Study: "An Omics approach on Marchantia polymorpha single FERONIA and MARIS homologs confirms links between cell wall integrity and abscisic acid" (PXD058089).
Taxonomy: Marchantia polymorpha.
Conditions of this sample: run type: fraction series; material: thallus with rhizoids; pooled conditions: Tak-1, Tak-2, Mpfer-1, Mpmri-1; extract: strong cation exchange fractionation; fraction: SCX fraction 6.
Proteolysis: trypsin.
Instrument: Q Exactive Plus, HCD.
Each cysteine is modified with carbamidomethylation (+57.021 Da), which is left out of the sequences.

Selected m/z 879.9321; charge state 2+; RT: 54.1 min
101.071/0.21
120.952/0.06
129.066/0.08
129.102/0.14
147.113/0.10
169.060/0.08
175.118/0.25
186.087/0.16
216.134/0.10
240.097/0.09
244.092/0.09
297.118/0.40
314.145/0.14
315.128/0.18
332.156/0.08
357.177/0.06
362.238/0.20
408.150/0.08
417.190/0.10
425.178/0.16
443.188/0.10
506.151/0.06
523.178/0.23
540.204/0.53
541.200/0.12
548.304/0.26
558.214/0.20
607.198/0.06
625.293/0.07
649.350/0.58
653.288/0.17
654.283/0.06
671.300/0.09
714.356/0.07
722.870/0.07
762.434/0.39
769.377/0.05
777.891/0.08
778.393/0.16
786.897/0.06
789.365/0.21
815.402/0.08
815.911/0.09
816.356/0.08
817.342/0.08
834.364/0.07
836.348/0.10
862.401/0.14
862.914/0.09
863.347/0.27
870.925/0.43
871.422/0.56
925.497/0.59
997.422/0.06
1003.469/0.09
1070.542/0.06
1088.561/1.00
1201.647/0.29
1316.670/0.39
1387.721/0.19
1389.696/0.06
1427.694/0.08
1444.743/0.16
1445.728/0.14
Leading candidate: EGQQDIYYITGESKK (confidence 99%)
Modified residues: none; Formula: C77H119N19O28; Theoretical neutral mass: 1757.8472 Da; Intensity explained: 77%; Bonds covered: 12 of 14; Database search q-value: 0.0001; Protein match: Histidine kinase/HSP90-like ATPase domain-containing protein (AXG93_4689s1050, A0A176WK91); Position in protein: 461-475
Fragment matches:
147.11  y1 +K
362.24  y3 +SK
548.30  y5 +GE
649.35  y6 +T
762.43  y7 +I
925.50  y8 +Y
1088.56  y9 +Y
1201.65  y10 +I
1316.67  y11 +D
1444.74  y12 +Q
722.87  y12^2+
786.90  y13^2+ +Q
815.40  y14^2+ +G
315.13  b3 +EGQ
443.19  b4 +Q
558.21  b5 +D
671.30  b6 +I
834.36  b7 +Y
997.42  b8 +Y
129.10  y1-18
1070.54  y9-18
1427.69  y12-17
714.36  y12-17^2+
777.89  y13-18^2+
778.39  y13-17^2+
169.06  b2-18
297.12  b3-18
425.18  b4-18
540.20  b5-18
653.29  b6-18
816.36  b7-18
817.34  b7-17
870.93  prec-18^2+
871.42  prec-17^2+
186.09  int GQ
216.13  int SK
244.09  int QD
314.15  int GQQ
357.18  int QDI
101.07  imm(Q)
815.91  y14^2+ isotope